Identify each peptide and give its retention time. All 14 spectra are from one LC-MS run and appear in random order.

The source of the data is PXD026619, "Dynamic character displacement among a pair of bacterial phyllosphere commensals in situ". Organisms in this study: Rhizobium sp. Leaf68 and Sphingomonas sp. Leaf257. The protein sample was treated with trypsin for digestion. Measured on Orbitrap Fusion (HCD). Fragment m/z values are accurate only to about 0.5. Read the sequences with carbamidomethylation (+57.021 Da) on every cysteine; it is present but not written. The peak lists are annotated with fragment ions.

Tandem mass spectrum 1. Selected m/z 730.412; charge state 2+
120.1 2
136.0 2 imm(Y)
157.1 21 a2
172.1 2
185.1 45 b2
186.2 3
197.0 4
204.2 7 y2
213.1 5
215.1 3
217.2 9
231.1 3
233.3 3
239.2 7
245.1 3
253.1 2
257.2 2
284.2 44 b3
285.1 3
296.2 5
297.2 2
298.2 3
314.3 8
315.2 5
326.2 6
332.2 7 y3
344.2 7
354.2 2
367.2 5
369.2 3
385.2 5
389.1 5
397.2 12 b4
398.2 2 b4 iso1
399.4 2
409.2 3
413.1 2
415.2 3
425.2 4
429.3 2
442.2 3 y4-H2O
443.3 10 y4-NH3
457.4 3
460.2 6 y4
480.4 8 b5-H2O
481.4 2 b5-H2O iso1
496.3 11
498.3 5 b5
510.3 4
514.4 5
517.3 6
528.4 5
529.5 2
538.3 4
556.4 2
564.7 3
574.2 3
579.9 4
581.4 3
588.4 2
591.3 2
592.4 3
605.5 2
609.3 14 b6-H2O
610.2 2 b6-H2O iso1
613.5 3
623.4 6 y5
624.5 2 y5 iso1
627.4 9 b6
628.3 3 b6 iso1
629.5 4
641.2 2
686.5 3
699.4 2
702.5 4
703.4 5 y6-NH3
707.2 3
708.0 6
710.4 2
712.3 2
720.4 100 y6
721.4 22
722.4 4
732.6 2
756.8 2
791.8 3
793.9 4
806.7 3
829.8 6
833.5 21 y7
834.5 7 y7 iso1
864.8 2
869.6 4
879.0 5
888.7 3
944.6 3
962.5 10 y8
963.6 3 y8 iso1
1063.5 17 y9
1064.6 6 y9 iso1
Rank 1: AIVLTEIPYQQGK [confident]
tR = 69.3 min

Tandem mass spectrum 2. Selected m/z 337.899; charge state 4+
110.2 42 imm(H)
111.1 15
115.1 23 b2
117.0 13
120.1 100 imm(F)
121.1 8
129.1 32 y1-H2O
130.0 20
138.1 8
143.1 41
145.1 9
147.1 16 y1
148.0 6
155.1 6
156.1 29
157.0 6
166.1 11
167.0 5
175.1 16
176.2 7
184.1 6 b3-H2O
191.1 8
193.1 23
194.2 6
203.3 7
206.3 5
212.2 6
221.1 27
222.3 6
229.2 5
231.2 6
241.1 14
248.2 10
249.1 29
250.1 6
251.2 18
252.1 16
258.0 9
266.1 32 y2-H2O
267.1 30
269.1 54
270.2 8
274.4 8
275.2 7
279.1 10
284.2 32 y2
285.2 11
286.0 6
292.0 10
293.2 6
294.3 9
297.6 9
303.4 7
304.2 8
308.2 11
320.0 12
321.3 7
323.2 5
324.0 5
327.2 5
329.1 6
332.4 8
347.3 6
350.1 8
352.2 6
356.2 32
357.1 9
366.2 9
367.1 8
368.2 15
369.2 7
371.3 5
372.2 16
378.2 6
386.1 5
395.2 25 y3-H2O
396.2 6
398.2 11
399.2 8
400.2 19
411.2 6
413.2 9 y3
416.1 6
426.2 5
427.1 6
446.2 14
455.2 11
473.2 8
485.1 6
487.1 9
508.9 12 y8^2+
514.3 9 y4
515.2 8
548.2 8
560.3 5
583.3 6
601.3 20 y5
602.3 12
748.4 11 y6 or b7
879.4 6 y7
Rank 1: GGSMHMFSTEHK [confident]
tR = 23.3 min

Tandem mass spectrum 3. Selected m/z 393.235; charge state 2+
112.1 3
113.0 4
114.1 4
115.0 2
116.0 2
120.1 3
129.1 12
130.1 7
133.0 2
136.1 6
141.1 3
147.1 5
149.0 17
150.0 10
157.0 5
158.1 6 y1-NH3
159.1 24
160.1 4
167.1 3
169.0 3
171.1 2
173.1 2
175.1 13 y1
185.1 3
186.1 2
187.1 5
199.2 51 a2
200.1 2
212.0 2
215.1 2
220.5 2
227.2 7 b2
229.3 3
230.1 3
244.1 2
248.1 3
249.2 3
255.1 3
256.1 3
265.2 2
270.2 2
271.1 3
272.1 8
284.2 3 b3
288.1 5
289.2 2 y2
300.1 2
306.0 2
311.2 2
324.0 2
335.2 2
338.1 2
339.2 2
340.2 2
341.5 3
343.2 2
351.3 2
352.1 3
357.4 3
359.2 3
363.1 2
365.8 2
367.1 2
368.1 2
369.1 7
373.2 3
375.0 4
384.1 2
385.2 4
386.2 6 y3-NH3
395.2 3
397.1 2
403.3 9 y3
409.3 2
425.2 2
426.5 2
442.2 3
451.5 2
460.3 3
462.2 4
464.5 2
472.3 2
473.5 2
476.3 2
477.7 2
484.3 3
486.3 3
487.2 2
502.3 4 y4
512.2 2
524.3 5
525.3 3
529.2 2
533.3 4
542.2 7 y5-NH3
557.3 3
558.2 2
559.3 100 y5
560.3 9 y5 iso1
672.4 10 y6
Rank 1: LIGVNNR [confident]
tR = 25.9 min

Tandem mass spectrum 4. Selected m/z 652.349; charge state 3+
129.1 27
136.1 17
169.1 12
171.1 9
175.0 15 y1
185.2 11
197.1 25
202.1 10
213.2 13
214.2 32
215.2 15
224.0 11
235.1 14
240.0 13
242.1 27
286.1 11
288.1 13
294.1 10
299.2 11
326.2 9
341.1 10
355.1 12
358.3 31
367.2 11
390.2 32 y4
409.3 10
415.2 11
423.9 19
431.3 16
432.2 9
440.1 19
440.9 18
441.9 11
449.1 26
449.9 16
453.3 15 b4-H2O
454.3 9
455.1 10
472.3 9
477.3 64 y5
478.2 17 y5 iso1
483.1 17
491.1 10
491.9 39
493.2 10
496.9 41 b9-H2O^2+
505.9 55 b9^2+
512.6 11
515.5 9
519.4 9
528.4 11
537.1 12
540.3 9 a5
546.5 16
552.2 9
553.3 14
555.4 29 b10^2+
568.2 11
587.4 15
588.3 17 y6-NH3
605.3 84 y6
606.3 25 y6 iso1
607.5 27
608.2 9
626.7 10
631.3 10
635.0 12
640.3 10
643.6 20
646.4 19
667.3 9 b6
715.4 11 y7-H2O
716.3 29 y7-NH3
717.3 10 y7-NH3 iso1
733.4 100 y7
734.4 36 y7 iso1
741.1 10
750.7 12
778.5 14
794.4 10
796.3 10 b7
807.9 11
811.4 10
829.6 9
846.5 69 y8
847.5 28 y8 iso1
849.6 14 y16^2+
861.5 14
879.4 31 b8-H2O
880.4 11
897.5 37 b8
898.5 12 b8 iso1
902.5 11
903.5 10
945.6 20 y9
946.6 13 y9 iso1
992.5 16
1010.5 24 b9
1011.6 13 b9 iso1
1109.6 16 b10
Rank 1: EQGRPVETIVIQQSGGTR [confident]
tR = 41.6 min

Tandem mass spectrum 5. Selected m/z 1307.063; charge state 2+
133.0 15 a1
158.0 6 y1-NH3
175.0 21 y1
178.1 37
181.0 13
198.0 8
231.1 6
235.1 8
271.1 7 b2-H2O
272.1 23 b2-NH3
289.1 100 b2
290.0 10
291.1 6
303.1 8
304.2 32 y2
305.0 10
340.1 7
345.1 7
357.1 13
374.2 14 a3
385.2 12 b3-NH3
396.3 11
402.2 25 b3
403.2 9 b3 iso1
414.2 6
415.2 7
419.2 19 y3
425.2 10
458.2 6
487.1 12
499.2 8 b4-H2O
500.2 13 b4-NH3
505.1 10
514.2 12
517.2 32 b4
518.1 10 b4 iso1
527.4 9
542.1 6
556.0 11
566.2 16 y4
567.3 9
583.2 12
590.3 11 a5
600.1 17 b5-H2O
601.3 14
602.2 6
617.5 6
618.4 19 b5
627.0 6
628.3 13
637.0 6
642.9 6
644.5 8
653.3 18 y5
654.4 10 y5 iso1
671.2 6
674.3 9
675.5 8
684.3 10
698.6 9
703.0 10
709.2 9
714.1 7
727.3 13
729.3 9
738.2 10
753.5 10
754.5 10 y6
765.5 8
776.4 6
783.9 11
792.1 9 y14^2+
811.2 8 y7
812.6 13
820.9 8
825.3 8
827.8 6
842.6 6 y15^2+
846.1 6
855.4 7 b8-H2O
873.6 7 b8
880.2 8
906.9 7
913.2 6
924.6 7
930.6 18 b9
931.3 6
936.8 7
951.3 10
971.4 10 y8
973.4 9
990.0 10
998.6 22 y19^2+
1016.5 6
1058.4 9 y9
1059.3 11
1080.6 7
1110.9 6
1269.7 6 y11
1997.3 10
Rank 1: CQIDTPSAGTVDVPNSCGTSFDER [confident]
tR = 57.6 min

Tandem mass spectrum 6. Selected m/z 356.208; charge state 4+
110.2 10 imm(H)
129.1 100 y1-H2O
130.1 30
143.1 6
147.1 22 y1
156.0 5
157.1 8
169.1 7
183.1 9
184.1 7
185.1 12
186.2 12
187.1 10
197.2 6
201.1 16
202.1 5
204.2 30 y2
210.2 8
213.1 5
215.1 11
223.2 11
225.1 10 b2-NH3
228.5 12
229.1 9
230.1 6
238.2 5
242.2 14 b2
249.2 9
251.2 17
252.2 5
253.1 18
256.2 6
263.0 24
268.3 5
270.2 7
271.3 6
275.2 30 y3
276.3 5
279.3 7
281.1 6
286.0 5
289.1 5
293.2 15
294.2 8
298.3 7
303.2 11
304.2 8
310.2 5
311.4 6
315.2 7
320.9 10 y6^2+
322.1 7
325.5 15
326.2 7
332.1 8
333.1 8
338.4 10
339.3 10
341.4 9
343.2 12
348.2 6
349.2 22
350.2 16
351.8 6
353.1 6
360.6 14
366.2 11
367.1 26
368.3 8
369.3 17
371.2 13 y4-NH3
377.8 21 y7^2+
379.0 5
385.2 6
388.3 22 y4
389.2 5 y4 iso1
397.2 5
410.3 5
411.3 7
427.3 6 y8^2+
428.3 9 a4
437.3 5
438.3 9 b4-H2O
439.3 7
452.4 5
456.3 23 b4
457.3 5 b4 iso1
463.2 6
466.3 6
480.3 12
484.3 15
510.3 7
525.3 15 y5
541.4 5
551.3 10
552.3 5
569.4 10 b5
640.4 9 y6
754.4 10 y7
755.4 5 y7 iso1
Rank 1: LKVDLVNDHLAGK [confident]
tR = 45.9 min

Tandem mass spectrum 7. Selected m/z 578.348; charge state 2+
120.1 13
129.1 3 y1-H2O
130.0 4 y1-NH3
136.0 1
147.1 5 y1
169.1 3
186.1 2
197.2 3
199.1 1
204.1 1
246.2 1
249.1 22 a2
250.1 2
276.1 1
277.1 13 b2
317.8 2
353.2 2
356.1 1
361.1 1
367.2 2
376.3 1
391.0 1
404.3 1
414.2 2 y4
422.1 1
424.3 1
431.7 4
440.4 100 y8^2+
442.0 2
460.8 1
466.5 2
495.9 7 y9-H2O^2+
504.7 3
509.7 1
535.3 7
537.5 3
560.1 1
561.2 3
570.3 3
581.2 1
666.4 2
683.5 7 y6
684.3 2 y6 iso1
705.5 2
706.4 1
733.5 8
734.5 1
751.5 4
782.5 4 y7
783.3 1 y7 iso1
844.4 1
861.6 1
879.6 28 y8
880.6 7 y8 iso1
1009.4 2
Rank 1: FEPVLRAPVK [confident]
tR = 48.8 min

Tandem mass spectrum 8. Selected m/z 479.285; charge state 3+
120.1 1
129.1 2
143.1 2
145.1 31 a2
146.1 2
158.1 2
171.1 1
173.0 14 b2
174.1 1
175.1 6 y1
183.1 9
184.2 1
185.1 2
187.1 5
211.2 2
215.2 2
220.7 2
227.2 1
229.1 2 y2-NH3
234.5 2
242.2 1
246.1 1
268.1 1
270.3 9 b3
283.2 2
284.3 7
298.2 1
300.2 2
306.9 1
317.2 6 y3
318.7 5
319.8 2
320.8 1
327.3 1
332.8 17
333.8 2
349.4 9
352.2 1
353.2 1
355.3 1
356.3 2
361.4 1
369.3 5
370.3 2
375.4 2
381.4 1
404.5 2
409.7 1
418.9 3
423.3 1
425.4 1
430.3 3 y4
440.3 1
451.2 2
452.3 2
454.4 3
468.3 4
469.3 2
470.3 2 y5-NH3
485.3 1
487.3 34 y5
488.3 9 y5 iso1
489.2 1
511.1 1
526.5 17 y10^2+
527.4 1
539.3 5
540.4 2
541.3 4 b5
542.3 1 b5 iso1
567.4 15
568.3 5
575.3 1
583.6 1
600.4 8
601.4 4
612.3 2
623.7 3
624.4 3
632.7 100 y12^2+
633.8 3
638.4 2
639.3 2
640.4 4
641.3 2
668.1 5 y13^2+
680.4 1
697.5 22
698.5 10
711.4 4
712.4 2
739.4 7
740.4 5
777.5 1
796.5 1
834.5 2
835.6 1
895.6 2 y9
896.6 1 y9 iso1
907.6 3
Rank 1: TAPDRIVPVGLAAR [confident]
tR = 54.4 min

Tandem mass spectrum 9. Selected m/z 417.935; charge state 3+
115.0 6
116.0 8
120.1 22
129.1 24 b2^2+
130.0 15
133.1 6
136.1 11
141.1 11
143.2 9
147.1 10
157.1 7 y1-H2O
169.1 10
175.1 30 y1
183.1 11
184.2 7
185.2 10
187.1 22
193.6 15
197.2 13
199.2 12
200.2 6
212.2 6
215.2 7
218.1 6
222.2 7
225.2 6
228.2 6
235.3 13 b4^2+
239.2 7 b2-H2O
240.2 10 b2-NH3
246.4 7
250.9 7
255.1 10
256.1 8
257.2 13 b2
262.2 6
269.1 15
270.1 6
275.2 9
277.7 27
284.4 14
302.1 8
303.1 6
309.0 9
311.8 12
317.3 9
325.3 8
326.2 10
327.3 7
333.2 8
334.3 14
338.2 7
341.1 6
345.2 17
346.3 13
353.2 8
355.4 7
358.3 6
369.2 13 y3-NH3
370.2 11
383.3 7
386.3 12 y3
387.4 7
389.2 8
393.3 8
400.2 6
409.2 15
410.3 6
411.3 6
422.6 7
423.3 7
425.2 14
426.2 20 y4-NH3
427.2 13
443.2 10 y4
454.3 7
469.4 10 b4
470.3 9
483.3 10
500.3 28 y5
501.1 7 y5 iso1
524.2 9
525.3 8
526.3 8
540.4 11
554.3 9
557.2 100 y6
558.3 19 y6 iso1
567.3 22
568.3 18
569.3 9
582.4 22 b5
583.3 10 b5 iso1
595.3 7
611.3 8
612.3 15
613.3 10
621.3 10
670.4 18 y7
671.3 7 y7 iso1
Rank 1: KKIVILGGGPNR [confident]
tR = 27.5 min

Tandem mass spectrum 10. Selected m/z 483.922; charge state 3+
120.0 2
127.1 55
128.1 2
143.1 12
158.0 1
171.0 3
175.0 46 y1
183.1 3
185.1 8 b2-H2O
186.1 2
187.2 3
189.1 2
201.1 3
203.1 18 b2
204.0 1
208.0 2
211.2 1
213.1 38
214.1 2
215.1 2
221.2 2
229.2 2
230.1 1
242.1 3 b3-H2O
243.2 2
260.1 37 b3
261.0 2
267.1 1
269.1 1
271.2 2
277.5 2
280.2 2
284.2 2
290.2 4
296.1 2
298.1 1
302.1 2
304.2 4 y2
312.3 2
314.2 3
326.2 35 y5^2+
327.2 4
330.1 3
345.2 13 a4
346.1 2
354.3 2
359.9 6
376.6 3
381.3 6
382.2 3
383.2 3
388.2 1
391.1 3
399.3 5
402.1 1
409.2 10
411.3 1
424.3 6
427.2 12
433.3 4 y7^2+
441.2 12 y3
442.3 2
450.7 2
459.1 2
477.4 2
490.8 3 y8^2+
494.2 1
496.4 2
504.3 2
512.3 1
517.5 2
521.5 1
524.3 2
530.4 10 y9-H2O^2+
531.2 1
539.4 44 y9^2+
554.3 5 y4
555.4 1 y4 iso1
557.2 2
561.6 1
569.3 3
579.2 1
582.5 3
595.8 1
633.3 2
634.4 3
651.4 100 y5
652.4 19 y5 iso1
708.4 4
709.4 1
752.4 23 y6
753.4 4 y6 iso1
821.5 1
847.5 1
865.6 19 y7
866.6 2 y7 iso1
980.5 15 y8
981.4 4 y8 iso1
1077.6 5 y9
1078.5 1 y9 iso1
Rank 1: AMGLPDLTPIHER [confident]
tR = 69.3 min

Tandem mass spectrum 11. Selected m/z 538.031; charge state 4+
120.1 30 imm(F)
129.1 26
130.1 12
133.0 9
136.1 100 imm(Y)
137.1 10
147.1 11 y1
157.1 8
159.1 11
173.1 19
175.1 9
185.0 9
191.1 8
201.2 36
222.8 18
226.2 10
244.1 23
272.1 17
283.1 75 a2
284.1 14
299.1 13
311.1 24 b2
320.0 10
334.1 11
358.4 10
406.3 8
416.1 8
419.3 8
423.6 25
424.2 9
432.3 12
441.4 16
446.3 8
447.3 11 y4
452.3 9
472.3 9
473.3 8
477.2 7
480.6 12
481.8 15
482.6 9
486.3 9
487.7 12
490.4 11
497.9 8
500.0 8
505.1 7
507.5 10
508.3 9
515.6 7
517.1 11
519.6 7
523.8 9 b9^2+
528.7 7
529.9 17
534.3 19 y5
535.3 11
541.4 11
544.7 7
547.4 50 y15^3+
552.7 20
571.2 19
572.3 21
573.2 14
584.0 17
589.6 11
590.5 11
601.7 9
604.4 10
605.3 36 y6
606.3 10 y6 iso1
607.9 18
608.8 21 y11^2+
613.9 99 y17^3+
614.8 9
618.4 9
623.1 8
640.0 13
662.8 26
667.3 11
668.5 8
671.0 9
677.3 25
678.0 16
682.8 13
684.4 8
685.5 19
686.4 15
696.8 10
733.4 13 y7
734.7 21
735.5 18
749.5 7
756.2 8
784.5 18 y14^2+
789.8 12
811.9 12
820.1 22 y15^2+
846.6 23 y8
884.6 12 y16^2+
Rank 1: YFAEAVDHLEKLQASSGRK [confident]
tR = 56.9 min

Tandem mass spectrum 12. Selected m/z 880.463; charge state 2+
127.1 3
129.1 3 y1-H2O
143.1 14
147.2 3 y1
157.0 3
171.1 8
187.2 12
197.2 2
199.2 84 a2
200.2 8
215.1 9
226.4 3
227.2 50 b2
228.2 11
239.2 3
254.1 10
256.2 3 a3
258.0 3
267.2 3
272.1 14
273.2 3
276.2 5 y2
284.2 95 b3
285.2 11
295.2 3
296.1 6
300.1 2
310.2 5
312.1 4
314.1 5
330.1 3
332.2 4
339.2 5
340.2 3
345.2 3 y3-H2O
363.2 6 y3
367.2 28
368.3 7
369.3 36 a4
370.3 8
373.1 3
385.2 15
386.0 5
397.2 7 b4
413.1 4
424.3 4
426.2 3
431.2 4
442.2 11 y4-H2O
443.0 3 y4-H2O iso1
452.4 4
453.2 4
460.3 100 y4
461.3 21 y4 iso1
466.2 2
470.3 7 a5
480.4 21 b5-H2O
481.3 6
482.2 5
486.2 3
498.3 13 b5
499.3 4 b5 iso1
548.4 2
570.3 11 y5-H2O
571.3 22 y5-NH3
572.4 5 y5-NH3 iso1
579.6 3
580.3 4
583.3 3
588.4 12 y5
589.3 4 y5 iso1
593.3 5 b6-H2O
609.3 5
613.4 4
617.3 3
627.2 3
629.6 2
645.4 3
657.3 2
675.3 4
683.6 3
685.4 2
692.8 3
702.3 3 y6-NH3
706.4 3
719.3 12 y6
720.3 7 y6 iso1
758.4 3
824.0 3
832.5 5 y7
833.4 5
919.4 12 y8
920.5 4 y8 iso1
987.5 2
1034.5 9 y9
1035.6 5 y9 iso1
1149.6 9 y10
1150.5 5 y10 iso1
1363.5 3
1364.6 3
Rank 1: IIGITIDDSLMQPSEK [confident]
tR = 86.4 min

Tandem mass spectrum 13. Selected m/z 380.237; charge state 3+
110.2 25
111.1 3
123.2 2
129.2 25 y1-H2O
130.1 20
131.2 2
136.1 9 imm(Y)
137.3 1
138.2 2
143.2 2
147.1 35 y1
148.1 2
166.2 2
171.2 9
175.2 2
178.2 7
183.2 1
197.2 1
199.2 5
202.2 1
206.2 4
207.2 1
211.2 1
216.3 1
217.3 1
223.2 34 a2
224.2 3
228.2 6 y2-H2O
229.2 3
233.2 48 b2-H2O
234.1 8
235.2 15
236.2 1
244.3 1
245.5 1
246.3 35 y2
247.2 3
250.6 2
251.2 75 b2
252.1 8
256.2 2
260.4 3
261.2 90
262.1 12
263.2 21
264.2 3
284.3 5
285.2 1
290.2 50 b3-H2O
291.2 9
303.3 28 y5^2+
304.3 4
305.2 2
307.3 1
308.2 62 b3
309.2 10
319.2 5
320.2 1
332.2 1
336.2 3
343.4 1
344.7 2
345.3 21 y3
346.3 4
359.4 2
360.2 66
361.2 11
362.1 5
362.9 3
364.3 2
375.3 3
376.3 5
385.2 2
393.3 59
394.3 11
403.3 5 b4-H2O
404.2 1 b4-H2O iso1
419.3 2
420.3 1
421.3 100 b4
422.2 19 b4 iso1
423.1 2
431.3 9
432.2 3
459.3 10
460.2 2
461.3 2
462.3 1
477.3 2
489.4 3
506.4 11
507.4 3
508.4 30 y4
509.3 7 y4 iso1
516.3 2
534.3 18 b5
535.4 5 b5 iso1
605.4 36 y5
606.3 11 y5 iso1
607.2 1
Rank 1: HLGLLPYVVK [confident]
tR = 70.4 min

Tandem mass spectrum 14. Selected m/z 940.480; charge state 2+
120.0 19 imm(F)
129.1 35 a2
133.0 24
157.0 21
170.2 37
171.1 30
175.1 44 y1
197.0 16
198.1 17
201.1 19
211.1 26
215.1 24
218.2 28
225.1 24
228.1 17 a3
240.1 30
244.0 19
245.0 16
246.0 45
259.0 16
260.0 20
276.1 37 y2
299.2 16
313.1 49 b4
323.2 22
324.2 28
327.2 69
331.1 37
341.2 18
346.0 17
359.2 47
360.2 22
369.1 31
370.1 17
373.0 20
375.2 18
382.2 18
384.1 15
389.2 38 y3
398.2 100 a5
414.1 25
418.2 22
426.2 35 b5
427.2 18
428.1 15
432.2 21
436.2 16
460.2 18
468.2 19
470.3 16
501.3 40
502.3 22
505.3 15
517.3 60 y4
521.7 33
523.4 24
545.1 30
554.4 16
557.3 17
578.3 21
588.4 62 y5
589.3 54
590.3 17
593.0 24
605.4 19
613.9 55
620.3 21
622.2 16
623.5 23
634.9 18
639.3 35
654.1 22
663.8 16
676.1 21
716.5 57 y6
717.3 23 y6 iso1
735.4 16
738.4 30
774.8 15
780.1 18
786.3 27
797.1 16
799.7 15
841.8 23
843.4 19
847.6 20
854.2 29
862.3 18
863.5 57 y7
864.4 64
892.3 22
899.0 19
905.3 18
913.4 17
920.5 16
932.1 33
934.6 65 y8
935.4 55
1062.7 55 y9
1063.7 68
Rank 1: GVVGLCTMQAFQAQLTR [confident]
tR = 92.7 min